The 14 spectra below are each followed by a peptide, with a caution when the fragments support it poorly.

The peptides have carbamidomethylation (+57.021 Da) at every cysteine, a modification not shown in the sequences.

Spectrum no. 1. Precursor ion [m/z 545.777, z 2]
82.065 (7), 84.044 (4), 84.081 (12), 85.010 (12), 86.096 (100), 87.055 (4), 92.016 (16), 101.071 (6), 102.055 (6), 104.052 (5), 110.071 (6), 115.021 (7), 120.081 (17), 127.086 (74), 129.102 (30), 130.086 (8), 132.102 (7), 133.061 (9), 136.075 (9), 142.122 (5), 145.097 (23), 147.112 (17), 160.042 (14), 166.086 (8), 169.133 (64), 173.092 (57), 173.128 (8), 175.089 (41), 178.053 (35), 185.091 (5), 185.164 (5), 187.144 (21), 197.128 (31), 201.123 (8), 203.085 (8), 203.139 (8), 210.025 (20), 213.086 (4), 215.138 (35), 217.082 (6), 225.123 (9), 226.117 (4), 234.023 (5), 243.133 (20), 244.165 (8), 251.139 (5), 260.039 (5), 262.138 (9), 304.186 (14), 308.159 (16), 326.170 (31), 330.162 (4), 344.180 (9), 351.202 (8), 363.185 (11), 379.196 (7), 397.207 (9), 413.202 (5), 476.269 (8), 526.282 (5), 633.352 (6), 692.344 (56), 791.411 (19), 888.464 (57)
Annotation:
86.096 → immonium L/I
888.464 → y8
692.344 → y6
175.089 → a2
326.170 → internal ELT-H2O
129.102 → y1-H2O
791.411 → y7
147.112 → y1
84.081 → immonium K-NH3
363.185 → y3
262.138 → y2
344.180 → internal ELT
203.085 → b2
476.269 → y4
130.086 → y1-NH3
102.055 → immonium E
104.052 → immonium M
413.202 → internal PVSE
526.282 → internal PVSEL
84.044 → immonium E-H2O
330.162 → internal SEL
Shortlist:
#1 AMPVSELTDK: confident

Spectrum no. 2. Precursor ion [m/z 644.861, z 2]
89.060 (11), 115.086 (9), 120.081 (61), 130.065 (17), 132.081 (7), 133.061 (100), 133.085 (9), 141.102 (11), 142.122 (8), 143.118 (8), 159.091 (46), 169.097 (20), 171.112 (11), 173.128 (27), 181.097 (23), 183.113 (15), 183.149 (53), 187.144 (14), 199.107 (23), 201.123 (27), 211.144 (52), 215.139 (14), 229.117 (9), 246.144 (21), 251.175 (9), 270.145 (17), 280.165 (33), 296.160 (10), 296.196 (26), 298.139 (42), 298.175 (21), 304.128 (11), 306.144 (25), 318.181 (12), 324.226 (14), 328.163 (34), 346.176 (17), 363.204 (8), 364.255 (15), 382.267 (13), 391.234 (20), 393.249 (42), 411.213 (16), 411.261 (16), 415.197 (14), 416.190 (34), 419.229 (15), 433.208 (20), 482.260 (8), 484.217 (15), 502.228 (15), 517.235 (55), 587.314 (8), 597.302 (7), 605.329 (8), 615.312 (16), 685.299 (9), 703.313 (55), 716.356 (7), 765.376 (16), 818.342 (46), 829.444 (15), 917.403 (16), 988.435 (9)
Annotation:
133.061 → y1
120.081 → immonium F
393.249 → b4-H2O
328.163 → internal PTF-H2O
280.165 → internal SLP-H2O
173.128 → a2
201.123 → b2
296.196 → b3-H2O
298.175 → internal SLP
246.144 → y2
433.208 → internal PTFS
346.176 → internal PTF
411.261 → b4
765.376 → y7
183.113 → b2-H2O
324.226 → internal LPL
229.117 → y2-NH3
Shortlist:
#1 ISLPLPTFSSLN: leaning

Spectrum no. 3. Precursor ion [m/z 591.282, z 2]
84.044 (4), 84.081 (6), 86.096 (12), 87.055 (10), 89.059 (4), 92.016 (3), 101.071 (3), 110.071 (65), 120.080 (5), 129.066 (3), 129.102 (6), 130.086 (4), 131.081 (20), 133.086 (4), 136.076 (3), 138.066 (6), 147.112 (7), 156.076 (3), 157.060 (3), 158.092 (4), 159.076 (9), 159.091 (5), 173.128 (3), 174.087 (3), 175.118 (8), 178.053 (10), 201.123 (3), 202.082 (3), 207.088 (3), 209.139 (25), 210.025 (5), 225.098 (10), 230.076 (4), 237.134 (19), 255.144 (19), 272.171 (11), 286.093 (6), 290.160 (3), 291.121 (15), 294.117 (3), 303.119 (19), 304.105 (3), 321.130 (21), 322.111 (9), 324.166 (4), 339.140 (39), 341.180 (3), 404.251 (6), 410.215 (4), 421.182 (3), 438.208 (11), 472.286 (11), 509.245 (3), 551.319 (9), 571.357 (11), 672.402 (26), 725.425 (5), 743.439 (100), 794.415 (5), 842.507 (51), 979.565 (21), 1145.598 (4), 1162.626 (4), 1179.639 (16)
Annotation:
131.081 → a2
86.096 → immonium L/I
87.055 → immonium N
551.319 → y5
159.076 → b2
147.112 → y1
129.102 → y1-H2O
404.251 → y4
84.081 → immonium K-NH3
159.091 → immonium W
120.080 → immonium F
794.415 → y7
130.086 → y1-NH3
Shortlist:
#1 SANDGWFGSLK: leaning

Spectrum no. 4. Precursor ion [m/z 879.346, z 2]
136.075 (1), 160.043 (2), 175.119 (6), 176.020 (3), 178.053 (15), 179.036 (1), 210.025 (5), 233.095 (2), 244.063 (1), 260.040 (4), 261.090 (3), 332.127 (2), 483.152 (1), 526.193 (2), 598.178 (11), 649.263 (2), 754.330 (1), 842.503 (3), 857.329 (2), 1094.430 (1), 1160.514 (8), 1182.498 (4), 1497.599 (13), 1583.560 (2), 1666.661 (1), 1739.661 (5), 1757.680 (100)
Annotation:
1757.680 → parent
1497.599 → y12
598.178 → b5
1160.514 → y9
175.119 → y1
261.090 → b2
233.095 → a2
1583.560 → b13
332.127 → b3
483.152 → b4
754.330 → y5
136.075 → immonium Y
Shortlist:
#1 MEAEDAATYYCQQR plus a sodium ion in place of a proton (+21.982 Da), site not determined: tentative

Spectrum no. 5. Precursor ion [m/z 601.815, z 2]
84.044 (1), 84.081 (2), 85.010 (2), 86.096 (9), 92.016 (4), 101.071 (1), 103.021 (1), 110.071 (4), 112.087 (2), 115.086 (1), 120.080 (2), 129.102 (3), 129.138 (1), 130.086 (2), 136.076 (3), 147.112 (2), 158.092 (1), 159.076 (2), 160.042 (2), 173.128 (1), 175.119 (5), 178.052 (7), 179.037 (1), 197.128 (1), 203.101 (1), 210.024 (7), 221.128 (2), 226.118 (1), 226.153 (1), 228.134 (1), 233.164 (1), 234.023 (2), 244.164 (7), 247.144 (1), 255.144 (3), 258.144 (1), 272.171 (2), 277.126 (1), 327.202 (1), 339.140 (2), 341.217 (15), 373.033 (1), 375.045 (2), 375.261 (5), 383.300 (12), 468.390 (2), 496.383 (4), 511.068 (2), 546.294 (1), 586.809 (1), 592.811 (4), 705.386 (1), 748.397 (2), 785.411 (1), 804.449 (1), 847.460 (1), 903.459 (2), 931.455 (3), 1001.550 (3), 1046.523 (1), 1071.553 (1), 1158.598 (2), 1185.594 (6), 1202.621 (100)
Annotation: none made
Shortlist: unassigned

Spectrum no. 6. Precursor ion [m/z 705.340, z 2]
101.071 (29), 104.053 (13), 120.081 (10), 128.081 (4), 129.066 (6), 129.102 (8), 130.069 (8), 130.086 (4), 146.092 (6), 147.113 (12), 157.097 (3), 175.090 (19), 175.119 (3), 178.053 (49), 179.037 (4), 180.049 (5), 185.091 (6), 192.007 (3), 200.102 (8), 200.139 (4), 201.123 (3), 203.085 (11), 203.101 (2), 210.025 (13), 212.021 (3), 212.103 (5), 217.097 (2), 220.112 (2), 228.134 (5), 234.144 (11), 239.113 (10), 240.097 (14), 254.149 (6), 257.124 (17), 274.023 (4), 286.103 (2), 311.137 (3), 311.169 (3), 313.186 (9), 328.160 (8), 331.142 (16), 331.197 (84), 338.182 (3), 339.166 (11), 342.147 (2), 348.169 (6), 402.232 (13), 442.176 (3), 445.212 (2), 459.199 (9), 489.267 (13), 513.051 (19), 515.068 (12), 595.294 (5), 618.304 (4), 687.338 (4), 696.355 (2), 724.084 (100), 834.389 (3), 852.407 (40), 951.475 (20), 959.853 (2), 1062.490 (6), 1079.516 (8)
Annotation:
331.197 → y3
852.407 → y8
101.071 → immonium Q
951.475 → y9
175.090 → a2
257.124 → internal QQ
331.142 → b3
489.267 → y5
402.232 → y4
104.053 → immonium M
147.113 → y1
203.085 → b2
234.144 → y2
120.081 → immonium F
313.186 → y3-H2O
459.199 → b4
129.102 → y1-H2O
328.160 → internal AQQ
200.102 → internal AQ
185.091 → internal PS
595.294 → y11-H2O 2+
228.134 → internal QV
618.304 → y6
200.139 → internal QV-CO
130.086 → y1-NH3
157.097 → internal PS-CO
442.176 → b4-NH3
834.389 → y8-H2O
Shortlist:
#1 MAQQVFSESAPSK: confident

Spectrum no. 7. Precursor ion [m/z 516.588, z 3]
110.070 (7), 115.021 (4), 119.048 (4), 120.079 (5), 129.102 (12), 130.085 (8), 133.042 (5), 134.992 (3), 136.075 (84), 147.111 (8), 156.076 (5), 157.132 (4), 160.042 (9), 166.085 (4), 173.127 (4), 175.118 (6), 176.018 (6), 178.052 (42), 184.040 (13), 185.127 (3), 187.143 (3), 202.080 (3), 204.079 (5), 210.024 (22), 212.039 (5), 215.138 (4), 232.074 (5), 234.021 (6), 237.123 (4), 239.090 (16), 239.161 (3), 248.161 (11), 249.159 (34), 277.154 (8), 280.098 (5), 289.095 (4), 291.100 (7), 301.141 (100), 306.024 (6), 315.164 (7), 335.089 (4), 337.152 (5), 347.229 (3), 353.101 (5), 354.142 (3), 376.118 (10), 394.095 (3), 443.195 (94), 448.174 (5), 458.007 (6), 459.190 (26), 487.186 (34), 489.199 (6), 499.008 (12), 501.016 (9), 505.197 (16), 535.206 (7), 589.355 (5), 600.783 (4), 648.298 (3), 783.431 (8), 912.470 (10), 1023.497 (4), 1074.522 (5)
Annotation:
136.075 → immonium Y
249.159 → a2
129.102 → y1-H2O
248.161 → y2
912.470 → y8
277.154 → b2
147.111 → y1
783.431 → y7
130.085 → y1-NH3
110.070 → immonium H
133.042 → immonium C(cam)
589.355 → y5
600.783 → y10 2+
1023.497 → y9-NH3
347.229 → y3
Shortlist:
#1 YLACQEGHLEVTK: fairly confident

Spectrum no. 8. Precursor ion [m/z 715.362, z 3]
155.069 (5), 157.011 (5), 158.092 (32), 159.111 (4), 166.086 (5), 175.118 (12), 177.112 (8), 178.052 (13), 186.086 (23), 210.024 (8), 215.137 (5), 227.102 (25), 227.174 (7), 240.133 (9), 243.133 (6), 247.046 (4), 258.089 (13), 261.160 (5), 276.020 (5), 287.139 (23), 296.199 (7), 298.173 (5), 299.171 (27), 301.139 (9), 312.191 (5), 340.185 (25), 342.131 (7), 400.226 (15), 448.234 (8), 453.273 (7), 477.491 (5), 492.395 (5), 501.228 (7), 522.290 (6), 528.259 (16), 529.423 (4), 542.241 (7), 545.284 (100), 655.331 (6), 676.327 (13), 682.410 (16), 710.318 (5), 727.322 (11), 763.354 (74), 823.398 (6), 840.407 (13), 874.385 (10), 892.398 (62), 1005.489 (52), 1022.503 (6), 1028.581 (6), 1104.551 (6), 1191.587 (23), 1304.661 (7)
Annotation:
545.284 → y4
763.354 → y6
892.398 → y7
1005.489 → y8
158.092 → a2
299.171 → b3
227.102 → internal PE
340.185 → internal PEI
186.086 → b2
1191.587 → y10
528.259 → y4-NH3
840.407 → b8
676.327 → y5
258.089 → internal PC
175.118 → y1
727.322 → b7
874.385 → y7-H2O
448.234 → y3
1304.661 → y11
501.228 → b5
342.131 → internal DPE
227.174 → internal IL
243.133 → internal EI
1104.551 → y9
1022.503 → b10-H2O
215.137 → internal EI-CO
Shortlist:
#1 NALSDPEILSVLESMPCLR: confident

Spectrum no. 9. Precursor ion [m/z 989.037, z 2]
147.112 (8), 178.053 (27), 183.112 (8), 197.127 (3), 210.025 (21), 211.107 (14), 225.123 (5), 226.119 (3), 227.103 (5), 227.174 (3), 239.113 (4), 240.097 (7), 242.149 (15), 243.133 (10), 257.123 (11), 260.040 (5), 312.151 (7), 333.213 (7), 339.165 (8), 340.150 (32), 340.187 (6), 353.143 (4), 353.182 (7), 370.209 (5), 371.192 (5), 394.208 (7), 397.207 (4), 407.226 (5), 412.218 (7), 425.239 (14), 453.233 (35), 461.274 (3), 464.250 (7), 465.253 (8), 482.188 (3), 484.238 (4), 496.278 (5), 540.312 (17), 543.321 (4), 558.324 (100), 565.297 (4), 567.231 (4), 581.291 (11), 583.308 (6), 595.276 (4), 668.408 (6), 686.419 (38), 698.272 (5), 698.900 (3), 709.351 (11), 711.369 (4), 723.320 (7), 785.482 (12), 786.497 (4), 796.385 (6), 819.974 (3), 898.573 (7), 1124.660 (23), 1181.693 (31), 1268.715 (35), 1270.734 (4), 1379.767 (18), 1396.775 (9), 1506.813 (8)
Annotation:
558.324 → y6
686.419 → y7
1268.715 → y13
453.233 → b4
340.150 → b3
1181.693 → y12
1124.660 → y11
1379.767 → y14-NH3
540.312 → y6-H2O
242.149 → internal LQ
211.107 → b2-H2O
425.239 → a4
785.482 → y8
257.123 → internal QQ
581.291 → b5
709.351 → b6
243.133 → internal EL
1396.775 → y14
1506.813 → y15-H2O
147.112 → y1
412.218 → internal PGASV
333.213 → y3
353.182 → internal Q(-nh3)LQ
312.151 → a3
898.573 → y9
340.187 → internal PEL
668.408 → y7-H2O
796.385 → b7
370.209 → internal LQQ
225.123 → internal Q(-nh3)L
227.103 → internal PE
397.207 → internal GPEL
197.127 → internal Q(-nh3)L-CO
461.274 → y5
226.119 → internal PGA
698.900 → y14 2+
Shortlist:
#1 EVQ(-nh3)LQQSGPELVKPGASVK: leaning

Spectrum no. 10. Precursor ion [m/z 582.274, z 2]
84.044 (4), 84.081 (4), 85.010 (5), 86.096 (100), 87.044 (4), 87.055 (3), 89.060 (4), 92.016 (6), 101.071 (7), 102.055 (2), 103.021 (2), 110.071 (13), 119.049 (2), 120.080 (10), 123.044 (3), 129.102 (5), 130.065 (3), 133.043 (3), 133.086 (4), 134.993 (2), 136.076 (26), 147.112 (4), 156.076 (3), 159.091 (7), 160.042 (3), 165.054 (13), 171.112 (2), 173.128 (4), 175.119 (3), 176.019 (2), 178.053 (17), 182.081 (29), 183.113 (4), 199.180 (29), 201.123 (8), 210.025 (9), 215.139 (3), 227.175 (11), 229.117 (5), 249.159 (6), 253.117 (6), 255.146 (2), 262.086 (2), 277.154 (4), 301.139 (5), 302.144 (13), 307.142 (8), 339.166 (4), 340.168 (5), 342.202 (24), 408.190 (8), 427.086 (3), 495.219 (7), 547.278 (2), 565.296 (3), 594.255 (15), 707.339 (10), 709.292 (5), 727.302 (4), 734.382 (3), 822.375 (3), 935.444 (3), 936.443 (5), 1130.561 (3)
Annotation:
86.096 → immonium L/I
182.081 → y1
136.076 → immonium Y
110.071 → immonium H
495.219 → b4
253.117 → y2
709.292 → b6-H2O
84.044 → immonium E-H2O
727.302 → b6
822.375 → b7-H2O
102.055 → immonium E
Shortlist:
#1 DEIHMTIAAY: leaning

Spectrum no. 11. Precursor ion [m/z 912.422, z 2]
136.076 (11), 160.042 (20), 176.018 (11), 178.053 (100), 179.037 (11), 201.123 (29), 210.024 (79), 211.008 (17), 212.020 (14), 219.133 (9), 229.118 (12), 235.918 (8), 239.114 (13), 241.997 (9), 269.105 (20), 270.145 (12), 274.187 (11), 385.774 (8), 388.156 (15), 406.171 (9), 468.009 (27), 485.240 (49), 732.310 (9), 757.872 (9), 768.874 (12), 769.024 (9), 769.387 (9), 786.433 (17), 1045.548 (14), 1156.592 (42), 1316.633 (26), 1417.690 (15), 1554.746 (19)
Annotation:
1156.592 → y10
1316.633 → y11
269.105 → b2
1554.746 → y13
786.433 → y7
388.156 → b3-H2O
1417.690 → y12
768.874 → y13-H2O 2+
406.171 → b3
Shortlist:
#1 MHHTCPCLPGLACLR selected as M+1: fairly confident

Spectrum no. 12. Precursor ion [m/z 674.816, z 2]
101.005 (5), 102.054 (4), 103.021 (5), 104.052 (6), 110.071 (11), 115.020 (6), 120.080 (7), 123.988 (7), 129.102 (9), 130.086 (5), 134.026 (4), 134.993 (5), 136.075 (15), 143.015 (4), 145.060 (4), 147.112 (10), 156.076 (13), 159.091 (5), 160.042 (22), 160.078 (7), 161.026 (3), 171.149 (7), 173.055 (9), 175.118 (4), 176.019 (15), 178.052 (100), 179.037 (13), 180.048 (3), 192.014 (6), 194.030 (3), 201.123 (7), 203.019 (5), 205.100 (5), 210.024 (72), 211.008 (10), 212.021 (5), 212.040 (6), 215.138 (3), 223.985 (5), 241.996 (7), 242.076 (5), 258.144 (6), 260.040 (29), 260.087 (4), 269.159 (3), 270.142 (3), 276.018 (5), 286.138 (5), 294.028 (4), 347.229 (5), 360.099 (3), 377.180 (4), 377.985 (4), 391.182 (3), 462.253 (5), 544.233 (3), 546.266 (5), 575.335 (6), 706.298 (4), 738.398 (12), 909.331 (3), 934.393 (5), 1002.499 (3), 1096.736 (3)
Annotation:
136.075 → immonium Y
738.398 → y6
147.112 → y1
173.055 → b2
129.102 → y1-H2O
575.335 → y5
130.086 → y1-NH3
347.229 → y3
462.253 → y4
242.076 → b3-H2O
145.060 → a2
260.087 → b3
1002.499 → y8
Shortlist:
#1 DGSSTYYLDSLK: fairly confident

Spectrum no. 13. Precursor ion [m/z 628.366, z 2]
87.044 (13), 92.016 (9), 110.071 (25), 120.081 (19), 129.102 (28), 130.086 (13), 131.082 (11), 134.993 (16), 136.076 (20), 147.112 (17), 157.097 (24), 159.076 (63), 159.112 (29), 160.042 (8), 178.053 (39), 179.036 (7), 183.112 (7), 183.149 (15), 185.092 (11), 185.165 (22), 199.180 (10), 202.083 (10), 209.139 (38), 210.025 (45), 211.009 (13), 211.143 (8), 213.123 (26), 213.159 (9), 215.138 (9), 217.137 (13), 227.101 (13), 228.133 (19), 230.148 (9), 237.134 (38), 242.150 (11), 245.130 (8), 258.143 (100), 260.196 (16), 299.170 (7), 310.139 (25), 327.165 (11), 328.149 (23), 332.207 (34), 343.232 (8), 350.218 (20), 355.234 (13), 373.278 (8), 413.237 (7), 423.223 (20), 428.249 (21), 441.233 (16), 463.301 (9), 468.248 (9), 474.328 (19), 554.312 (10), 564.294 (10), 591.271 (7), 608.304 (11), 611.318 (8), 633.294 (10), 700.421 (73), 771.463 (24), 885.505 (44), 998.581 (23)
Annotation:
258.143 → b3
700.421 → y6
159.076 → b2
885.505 → y8
129.102 → y1-H2O
310.139 → internal PET-H2O
771.463 → y7
328.149 → internal PET
998.581 → y9
474.328 → y4
147.112 → y1
260.196 → y2
441.233 → internal PETI
130.086 → y1-NH3
131.082 → a2
468.248 → b5-NH3
230.148 → a3
373.278 → y3
299.170 → internal INA
Shortlist:
#1 TGVINAPETILK: confident

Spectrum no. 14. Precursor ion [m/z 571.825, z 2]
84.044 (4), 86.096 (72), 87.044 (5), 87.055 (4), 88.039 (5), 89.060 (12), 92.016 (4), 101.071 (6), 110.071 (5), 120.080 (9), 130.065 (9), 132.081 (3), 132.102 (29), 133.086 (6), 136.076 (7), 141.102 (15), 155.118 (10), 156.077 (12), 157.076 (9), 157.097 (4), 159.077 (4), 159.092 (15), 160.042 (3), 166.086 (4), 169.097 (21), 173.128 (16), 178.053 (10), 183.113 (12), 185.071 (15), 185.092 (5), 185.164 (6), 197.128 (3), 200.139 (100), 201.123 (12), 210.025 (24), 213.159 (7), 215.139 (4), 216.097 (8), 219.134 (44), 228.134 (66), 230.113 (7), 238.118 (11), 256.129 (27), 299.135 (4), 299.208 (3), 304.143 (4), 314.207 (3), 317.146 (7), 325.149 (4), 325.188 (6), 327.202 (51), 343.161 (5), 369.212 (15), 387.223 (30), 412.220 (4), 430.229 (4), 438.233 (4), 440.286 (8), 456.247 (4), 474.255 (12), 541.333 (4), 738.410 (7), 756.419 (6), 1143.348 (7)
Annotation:
200.139 → a2
86.096 → immonium L/I
228.134 → b2
327.202 → b3
219.134 → y2
387.223 → y4
132.102 → y1
256.129 → internal SPA
169.097 → internal PA
369.212 → y4-H2O
141.102 → internal PA-CO
201.123 → y2-H2O
474.255 → y5
238.118 → internal SPA-H2O
216.097 → internal QS
440.286 → b4
317.146 → internal TQS
213.159 → internal IV
738.410 → b7-H2O
230.113 → internal TQ
756.419 → b7
101.071 → immonium Q
185.164 → internal IV-CO
185.092 → internal SP
343.161 → internal SPAS
159.077 → internal AS
299.135 → internal TQS-H2O
84.044 → immonium Q-NH3
430.229 → internal LTQS
157.097 → internal SP-CO
456.247 → y5-H2O
87.055 → a1
541.333 → b5
215.139 → internal LT
299.208 → a3
314.207 → internal VLT
197.128 → internal LT-H2O
Shortlist:
#1 NIVLTQSPASL: confident

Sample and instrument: Species of origin: Mus musculus. The proteins had been digested by trypsin. For these measurements the instrument was Q Exactive HF. Note that fragments of known charge are reported as if singly charged.